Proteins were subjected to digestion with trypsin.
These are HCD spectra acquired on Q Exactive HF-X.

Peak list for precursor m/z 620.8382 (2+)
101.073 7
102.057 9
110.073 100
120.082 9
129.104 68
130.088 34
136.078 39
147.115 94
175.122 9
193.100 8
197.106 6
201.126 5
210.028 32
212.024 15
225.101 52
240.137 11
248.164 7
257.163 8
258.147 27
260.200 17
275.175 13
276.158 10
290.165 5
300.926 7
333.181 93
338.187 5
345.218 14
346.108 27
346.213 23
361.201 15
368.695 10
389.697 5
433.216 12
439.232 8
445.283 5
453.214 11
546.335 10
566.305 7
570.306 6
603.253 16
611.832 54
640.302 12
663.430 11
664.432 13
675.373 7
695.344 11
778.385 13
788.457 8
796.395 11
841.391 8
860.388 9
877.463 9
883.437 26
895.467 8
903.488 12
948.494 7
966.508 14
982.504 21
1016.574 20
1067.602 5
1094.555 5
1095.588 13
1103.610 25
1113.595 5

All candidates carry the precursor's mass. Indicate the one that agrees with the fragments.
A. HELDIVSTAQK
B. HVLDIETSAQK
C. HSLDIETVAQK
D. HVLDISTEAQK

Answer C: HSLDIETVAQK.

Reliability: high
Assigned peaks:
147.12: y1
275.18: y2
346.21: y3
445.28: y4
546.34: y5
675.37: y6
788.46: y7
903.49: y8
1016.57: y9
1103.61: y10
225.10: b2
338.19: b3
453.21: b4
566.31: b5
695.34: b6
796.40: b7
895.47: b8
966.51: b9
1094.56: b10
129.10: y1-H2O
130.09: y1-NH3
257.16: y2-H2O
258.15: y2-NH3
778.39: b7-H2O
389.70: b7-H2O^2
439.23: b8-H2O^2
948.49: b9-H2O
197.11: a2
611.83: precursor-H2O^2
201.13: int SL
101.07: imm Q
102.06: imm E
110.07: imm H